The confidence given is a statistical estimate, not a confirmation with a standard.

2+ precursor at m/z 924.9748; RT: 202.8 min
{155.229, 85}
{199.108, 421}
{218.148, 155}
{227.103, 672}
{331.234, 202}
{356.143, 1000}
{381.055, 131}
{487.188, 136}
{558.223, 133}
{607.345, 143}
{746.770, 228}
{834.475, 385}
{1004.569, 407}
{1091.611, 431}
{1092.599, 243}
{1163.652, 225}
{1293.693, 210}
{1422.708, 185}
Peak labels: y2 = 218.148 | y3 = 331.234 | y5 = 607.345 | y8 = 834.475 | y10 = 1004.569 | y11 = 1091.611 | y13 = 1293.693 | y14 = 1422.708 | internal-PEE = 356.143 | internal-PEEM = 487.188 | internal-PEEMA = 558.223
Match: ISPEEMASGLGAVFQ(deam)LAK [fairly high]
Molecular formula: C82H133N19O27S | Calculated mass: 1847.9339 Da | Error: +0.6 ppm | Backbone bonds with an ion: 8 of 17

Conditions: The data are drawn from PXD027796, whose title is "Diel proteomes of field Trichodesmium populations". Conditions of this sample: organism: Trichodesmium; material: colonies of mixed morphology; setting: open ocean surface, subtropical Atlantic; extract: SDS protein extract, tryptic digest. The digest was prepared with trypsin. For these measurements the instrument was Q Exactive HF.